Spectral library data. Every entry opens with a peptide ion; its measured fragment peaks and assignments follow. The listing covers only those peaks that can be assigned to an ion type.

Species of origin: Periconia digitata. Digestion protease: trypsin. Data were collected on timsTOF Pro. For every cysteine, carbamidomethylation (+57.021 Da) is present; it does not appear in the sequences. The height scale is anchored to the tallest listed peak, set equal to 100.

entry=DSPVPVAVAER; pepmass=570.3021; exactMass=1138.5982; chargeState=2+
282.106 Th / 4 (b(3)-H2O)
367.230 Th / 2 (int. VPVA)
381.173 Th / 1 (b(4)-H2O)
496.241 Th / 1 (b(5))
545.300 Th / 4 (y(5))
561.294 Th / 4 (precursor-H2O++)
741.420 Th / 100 (y(7))
840.488 Th / 2 (y(8))
937.543 Th / 10 (y(9))
Confidence: 0.99